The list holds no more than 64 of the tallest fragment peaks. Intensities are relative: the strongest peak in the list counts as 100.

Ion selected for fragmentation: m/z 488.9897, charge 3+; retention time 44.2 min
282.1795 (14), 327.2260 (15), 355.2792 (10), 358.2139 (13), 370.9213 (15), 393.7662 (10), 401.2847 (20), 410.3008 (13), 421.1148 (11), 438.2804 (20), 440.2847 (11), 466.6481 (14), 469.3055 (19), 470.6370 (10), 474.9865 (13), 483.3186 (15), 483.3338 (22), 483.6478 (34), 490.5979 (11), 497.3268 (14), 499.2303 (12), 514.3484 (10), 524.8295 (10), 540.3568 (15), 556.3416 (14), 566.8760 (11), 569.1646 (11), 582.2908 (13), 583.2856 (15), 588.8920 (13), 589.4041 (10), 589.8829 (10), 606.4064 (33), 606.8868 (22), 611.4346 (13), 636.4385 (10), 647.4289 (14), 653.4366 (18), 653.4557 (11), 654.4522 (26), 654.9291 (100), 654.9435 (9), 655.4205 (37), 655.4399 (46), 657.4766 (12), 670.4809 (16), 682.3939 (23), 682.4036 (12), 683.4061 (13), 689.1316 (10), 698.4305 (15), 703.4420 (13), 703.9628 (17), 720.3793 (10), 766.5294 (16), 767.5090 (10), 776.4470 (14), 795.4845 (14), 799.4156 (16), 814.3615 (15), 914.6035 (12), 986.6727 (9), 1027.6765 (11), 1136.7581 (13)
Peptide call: RPALPFILRLLR (prob. 0.99)
Modifications: none | Mass error: +1.4 ppm | Matched intensity: 32% | Backbone bonds with an ion: 6 of 11 | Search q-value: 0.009 | Source protein: E3 ubiquitin-protein ligase UBR4 (Ubr4, A2AN08) | Position in protein: 4713-4724
Marked peaks: 282.1795 (internal PAL) | 327.2260 (y5-17^2) | 358.2139 (internal LPF) | 401.2847 (y3) | 438.2804 (b4) | 483.3186 (prec-17^3) | 514.3484 (y8^2) | 540.3568 (y4-17) | 606.4064 (y10^2) | 653.4366 (y5-17) | 654.9291 (y11^2) | 670.4809 (y5) | 682.4036 (b6) | 766.5294 (y6-17) | 795.4845 (b7) | 1027.6765 (y8)

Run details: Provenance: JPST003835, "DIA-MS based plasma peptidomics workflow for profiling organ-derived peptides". The biological material was derived from Mus musculus. The study builds a DIA-MS peptidomics workflow for mouse plasma, using organ-derived peptides to make empirical spectral libraries. Peptide extracts from plasma and eleven organs were acquired by DDA and DIA, used to build libraries, and then applied to plasma DIA data. Protease digestion: not performed. These spectra were measured on timsTOF HT.